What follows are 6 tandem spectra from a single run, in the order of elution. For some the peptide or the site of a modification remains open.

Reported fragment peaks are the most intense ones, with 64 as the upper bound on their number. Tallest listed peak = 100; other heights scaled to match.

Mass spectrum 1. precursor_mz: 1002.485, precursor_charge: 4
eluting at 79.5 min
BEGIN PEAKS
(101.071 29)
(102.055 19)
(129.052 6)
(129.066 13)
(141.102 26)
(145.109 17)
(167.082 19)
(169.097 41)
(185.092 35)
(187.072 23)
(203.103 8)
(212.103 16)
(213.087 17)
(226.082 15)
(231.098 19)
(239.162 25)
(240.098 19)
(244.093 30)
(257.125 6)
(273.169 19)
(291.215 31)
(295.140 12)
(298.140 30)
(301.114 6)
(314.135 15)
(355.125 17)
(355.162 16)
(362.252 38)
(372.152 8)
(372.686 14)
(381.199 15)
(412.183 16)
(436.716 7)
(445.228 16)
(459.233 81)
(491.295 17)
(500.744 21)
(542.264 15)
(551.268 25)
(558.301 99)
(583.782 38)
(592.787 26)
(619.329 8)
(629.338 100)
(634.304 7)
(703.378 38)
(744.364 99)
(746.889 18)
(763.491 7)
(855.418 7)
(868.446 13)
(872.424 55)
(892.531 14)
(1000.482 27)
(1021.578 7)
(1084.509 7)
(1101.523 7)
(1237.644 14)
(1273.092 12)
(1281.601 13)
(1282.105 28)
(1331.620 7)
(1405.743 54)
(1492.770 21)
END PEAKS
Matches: {"(itraq4)-QADVADQQTTELPAENGETENQSPASEEEK(itraq4)EAK(itraq4) at M+1": "60%", "(itraq4)-QADVADQQTTELPAEN(deam)GETENQSPASEEEK(itraq4)EAK(itraq4)": "25%", "(itraq4)-QADVADQQTTELPAENGETEN(deam)QSPASEEEK(itraq4)EAK(itraq4)": "10%"}
Deamidation and a 13C precursor both add about 1 Da.
Fragment ions for the first candidate:
101.071	immonium Q
102.055	immonium E
141.102	int. PA-CO
145.109	whole tag
167.082	int. SP-H2O
169.097	int. PA
185.092	int. SP
187.072	int. AD
203.103	int. TT
213.087	int. TE-H2O
231.098	int. TE
244.093	int. DQ
257.125	int. QQ
273.169	b1
291.215	y1
298.140	int. PAE
301.114	int. ENG
362.252	y2
372.152	int. DQQ
412.183	int. PAEN
445.228	int. TTEL
459.233	b3
491.295	y3
558.301	b4
619.329	y8 2+
629.338	b5
703.378	y10 2+
744.364	b6
746.889	y11 2+
763.491	y4
872.424	b7
892.531	y5
1000.482	b8
1021.578	y6
1084.509	b9-NH3
1101.523	b9
1237.644	y8
1273.092	y21-NH3 2+
1281.601	y21 2+
1282.105	y21 2+ isotope
1331.620	b11
1405.743	y10
1492.770	y11

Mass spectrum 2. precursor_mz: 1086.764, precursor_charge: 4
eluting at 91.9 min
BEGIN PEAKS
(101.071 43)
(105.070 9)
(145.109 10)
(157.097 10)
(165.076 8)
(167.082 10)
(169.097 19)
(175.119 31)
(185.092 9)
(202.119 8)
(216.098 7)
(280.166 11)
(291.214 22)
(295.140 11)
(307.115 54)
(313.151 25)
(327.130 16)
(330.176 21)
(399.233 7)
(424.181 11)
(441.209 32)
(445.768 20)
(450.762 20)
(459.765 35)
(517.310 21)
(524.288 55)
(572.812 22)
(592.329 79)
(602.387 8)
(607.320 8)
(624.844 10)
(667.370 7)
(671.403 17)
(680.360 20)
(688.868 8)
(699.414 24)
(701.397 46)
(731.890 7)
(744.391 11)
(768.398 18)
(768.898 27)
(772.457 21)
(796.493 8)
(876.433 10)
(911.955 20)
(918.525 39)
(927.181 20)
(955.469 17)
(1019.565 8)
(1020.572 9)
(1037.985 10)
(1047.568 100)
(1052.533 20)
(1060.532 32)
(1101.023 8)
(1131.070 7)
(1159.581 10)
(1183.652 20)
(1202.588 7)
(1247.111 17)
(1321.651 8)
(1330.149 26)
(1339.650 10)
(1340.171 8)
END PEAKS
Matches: {"(itraq4)-K(itraq4)ANSTQEPSQQPASSGAS(ph)PLSASEGPES(ph)PGSSRPSVAGLR at M+2": "60%", "(itraq4)-K(itraq4)ANSTQEPSQQPAS(ph)SGASPLSASEGPES(ph)PGSSRPSVAGLR at M+2": "15%", "(itraq4)-K(itraq4)ANSTQEPSQQPASS(ph)GASPLSASEGPES(ph)PGSSRPSVAGLR at M+2": "15%"}
Same sequence; the site is what is uncertain.
Fragment ions for the first candidate:
101.071	immonium Q
145.109	whole tag
157.097	int. PS-CO
167.082	int. PS-H2O
169.097	int. PA
175.119	y1
185.092	int. PS
216.098	int. SQ
295.140	int. PSQ-H2O
313.151	int. PSQ
399.233	y4-NH3
441.209	int. PSQQ
450.762	b6-H2O 2+
459.765	b6 2+
524.288	b7 2+
572.812	b8 2+
592.329	y12 2+
602.387	b3
607.320	b9-H2O 2+
671.403	b4-H2O
680.360	b10 2+
699.414	y7
744.391	b11 2+
768.398	y16-H3PO4 2+
768.898	y16-H3PO4 2+ isotope
772.457	b5-H2O
876.433	y18-H3PO4 2+
911.955	y19-H3PO4 2+
918.525	b6
955.469	y20-H3PO4 2+
1047.568	b7
1060.532	y22-H3PO4 2+
1101.023	y22-NH3 2+
1183.652	y12

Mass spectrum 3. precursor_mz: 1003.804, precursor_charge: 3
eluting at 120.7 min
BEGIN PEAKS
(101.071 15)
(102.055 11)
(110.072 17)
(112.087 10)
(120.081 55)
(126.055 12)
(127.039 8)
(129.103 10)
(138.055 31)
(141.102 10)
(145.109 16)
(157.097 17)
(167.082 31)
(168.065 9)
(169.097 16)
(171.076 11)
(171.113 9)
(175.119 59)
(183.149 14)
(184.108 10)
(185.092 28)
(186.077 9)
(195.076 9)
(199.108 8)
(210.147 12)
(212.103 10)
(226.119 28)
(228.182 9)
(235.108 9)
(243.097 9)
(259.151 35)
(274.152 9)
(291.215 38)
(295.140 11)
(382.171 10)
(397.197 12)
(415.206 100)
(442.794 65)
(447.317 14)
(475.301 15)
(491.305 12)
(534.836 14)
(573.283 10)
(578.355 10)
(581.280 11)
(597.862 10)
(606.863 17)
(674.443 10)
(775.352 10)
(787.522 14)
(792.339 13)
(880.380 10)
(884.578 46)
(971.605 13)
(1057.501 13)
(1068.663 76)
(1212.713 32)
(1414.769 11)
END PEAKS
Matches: {"(itraq4)-NSS(ph)PS(ph)ISPNTSFASDGSPSPLGGIK(itraq4)R at M+1": "60%", "(itraq4)-NSS(ph)PSIS(ph)PNTSFASDGSPSPLGGIK(itraq4)R at M+1": "20%", "(itraq4)-NS(ph)SPS(ph)ISPNTSFASDGSPSPLGGIK(itraq4)R at M+1": "10%"}
Same sequence; the site is what is uncertain.
Fragment ions for the first candidate:
112.087	immonium R-NH3
120.081	immonium F
145.109	whole tag
157.097	int. SP-CO
167.082	int. SP-H2O
171.113	int. LG
175.119	y1
184.108	int. PN-CO
185.092	int. SP
212.103	int. PN
235.108	int. SF
259.151	b1
415.206	b3-H3PO4
442.794	y7 2+
447.317	y2
534.836	y9 2+
578.355	y10 2+
597.862	y11-H2O 2+
606.863	y11 2+
674.443	y5
787.522	y6
792.339	b6-H3PO4
884.578	y7
971.605	y8
1068.663	y9
1212.713	y11
1414.769	y13

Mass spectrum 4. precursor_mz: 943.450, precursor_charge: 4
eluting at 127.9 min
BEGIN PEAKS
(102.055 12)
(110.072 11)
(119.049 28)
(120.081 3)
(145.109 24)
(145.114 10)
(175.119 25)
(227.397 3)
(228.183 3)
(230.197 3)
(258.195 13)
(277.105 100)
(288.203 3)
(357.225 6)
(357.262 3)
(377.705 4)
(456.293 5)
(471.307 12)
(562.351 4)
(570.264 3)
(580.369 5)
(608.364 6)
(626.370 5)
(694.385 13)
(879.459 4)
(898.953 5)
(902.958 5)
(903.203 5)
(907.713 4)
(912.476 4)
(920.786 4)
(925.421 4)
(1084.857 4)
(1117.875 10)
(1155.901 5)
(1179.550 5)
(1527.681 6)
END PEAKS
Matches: {"(itraq4)-IVNHLEK(itraq4)ESQEFLRS(ph)PEAEEEEEQVM(ox)VR at M+2": "40%", "(itraq4)-IVNHLEK(itraq4)ES(ph)QEFLRSPEAEEEEEQVM(ox)VR at M+2": "10%"}
Same sequence; the site is what is uncertain.
Fragment ions for the first candidate:
102.055	immonium E
110.072	immonium H
120.081	immonium F
145.109	whole tag
175.119	y1
230.197	a1
258.195	b1
357.225	y3-CH4SO
357.262	b2
456.293	y4-CH4SO
471.307	b3
580.369	a4
608.364	b4
626.370	b8 2+

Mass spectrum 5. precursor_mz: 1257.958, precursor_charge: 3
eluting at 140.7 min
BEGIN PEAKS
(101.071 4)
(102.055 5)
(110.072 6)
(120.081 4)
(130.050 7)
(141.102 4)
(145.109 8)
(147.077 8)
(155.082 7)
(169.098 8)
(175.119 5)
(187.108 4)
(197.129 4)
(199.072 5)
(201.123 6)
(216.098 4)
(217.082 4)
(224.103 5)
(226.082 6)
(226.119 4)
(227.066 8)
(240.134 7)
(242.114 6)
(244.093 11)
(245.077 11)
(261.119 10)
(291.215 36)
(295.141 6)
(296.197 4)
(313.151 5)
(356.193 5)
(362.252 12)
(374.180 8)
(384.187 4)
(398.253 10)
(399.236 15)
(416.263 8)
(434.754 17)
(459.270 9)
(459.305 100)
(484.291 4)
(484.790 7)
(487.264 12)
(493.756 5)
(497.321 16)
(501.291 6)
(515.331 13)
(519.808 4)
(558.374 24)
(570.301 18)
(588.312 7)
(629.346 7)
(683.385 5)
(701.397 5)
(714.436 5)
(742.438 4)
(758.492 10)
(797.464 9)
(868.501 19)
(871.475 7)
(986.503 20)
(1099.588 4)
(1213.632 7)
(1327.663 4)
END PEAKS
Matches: {"(itraq4)-RAEQIEDINNTGTESASEEGDDS(ph)LLITVVPAK(itraq4) at M+2": "45%", "(itraq4)-RAEQIEDINNTGTESAS(ph)EEGDDSLLITVVPAK(itraq4) at M+2": "20%", "(itraq4)-RAEQIEDINNTGTES(ph)ASEEGDDSLLITVVPAK(itraq4) at M+2": "15%", "(itraq4)-RAEQIEDINNTGT(ph)ESASEEGDDSLLITVVPAK(itraq4) at M+2": "5%"}
Same sequence; the site is what is uncertain.
Fragment ions for the first candidate:
101.071	immonium Q
102.055	immonium E
145.109	whole tag
291.215	y1
296.197	int. VVP
362.252	y2
459.305	y3
493.756	b7 2+
501.291	b3
558.374	y4
629.346	b4
714.436	a5
742.438	b5
758.492	y6
871.475	b6
986.503	b7
1099.588	b8
1213.632	b9
1327.663	b10

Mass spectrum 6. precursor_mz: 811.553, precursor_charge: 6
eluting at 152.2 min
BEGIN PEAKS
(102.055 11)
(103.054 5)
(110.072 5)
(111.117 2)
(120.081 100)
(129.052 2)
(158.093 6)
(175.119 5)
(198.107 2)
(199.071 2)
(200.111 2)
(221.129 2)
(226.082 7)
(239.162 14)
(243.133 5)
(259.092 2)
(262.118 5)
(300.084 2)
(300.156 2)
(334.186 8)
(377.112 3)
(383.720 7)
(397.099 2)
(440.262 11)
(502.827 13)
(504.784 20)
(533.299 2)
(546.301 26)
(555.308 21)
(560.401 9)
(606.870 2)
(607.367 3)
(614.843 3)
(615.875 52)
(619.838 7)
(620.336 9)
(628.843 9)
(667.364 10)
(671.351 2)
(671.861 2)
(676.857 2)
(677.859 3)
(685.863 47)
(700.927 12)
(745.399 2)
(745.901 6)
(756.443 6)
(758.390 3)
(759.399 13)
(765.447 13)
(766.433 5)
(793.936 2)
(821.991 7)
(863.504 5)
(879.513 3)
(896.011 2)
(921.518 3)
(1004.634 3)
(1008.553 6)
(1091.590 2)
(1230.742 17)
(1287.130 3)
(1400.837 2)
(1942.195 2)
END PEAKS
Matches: {"(itraq4)-RPPGDVLETFNFLENADDS(ph)DEEENDM(ox)IEGIPEGK(itraq4)DK(itraq4)LR at M+2": "65%", "(itraq4)-RPPGDVLETFNFLENADDS(ph)DEEEN(deam)DM(ox)IEGIPEGK(itraq4)DK(itraq4)LR at M+1": "10%", "(itraq4)-RPPGDVLETFNFLEN(deam)ADDS(ph)DEEENDM(ox)IEGIPEGK(itraq4)DK(itraq4)LR at M+1": "10%"}
Deamidation and a 13C precursor both add about 1 Da.
Fragment ions for the first candidate:
102.055	immonium E
120.081	immonium F
158.093	y1-NH3
175.119	y1
243.133	int. LE
259.092	int. EE
262.118	int. FN
300.156	int. IEG
334.186	b5 2+
377.112	int. NDM(ox)
383.720	b6 2+
440.262	b7 2+
502.827	y6 2+
504.784	b8 2+
546.301	b9-H2O 2+
555.308	b9 2+
560.401	y3
606.870	y8-H2O 2+
607.367	y8-NH3 2+
615.875	y8 2+
619.838	b10-H2O 2+
620.336	b10-H2O 2+ isotope
628.843	b10 2+
667.364	b5
671.351	int. PEGK(itraq4)D
676.857	b11-H2O 2+
685.863	b11 2+
700.927	y10 2+
756.443	y11-H2O 2+
759.399	b12 2+
765.447	y11 2+
766.433	b6
821.991	y12 2+
879.513	b7
1008.553	b8
1091.590	b9-H2O
1230.742	y8
1400.837	y10

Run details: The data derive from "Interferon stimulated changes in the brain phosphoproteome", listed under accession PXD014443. In terms of species, the sample is from Mus musculus. Sample details: material: primary astrocytes; extract: singly phosphorylated peptides; fraction: 2. Cleaved with trypsin. Instrument | Q Exactive.